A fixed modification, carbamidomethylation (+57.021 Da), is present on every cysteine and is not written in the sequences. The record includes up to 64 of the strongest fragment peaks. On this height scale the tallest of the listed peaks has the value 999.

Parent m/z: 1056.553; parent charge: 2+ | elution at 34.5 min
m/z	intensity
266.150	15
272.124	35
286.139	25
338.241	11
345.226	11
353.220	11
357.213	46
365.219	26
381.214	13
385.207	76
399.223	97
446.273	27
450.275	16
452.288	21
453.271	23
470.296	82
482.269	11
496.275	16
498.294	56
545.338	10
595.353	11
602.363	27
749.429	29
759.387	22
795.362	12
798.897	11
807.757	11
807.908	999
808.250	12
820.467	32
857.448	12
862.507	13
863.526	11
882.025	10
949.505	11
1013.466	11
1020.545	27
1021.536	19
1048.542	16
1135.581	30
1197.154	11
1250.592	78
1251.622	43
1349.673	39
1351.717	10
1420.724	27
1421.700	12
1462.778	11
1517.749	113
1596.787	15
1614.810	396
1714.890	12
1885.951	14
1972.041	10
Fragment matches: {"345.226": "y3", "446.273": "y4", "545.338": "y5", "602.363": "y6", "749.429": "y7", "820.467": "y8", "949.505": "y9", "1020.545": "y10", "1135.581": "y11", "1250.592": "y12", "1349.673": "y13", "1420.724": "y14", "1517.749": "y15", "759.387": "y15++", "1614.810": "y16", "807.908": "y16++", "857.448": "y17++", "1885.951": "y19", "399.223": "b4", "498.294": "b5", "595.353": "b6", "862.507": "b9", "1596.787": "y16-H2O", "798.897": "y16-H2O++", "381.214": "b4-H2O", "470.296": "a5", "266.150": "PPA internal", "272.124": "GDV internal", "286.139": "LGD internal", "365.219": "VPPA internal", "385.207": "LGDV internal"}
Peptide: LLGDVPPAVDDAEAFGVTLGR, probability 99%
Mods: none | Formula: C94H150N24O31 | Theoretical neutral mass: 2111.0899 Da | Intensity explained: 87% | Cleavages seen: 16 of 20 | Taxon: Myxococcus xanthus | Precursor neutral mass: 2111.091 Da

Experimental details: Sample origin: Myxococcus xanthus. Sample details: material: cells; treatment: biotin 100 µM and cephalexin 35 µg/ml; time: 4 h; medium: 1% CTT liquid medium; extract: streptavidin enrichment of biotinylated proteins, on-bead tryptic digest. Digestion enzyme: trypsin. The peptide ions were fragmented by HCD; the mass spectrometer was Orbitrap Exploris 480.